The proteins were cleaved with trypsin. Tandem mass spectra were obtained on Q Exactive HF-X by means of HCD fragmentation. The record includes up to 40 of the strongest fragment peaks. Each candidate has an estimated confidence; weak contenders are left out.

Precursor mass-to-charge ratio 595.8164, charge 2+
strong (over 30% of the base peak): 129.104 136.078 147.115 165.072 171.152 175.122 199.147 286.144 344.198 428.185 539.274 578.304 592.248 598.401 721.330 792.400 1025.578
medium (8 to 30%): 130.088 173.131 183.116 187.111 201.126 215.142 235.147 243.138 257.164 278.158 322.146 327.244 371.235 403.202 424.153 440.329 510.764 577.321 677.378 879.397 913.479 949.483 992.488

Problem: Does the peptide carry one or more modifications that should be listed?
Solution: No reportable modification.

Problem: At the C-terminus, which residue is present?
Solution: Lysine (K).

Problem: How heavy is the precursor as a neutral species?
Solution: By the relation M = (m/z − 1.00728) × 2, M is 1189.618 Da.

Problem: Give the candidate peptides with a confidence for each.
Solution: LGDIDKEAAMK
Certainty: secure, 99%

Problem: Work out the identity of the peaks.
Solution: 129.10 is y1-H2O, 539.27 is y10++, 147.12 is y1, 286.14 is b3, 792.40 is y7, 130.09 is y1-NH3, 510.76 is y9++, 913.48 is b9, 677.38 is y6, 278.16 is y2

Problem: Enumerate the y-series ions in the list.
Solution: y1, y2, y6, y7, y9 and y10.

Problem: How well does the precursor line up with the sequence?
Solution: The calculated value is m/z 595.8079, and the resulting error is +14.2 ppm.

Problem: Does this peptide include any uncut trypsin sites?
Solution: 1 (after K6).

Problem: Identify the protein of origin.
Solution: Heptaprenyl diphosphate synthase component II (hepT, A0A2X0QEN9, Brochothrix thermosphacta), residues 67 to 77 (other genes whose proteins hold it: 1).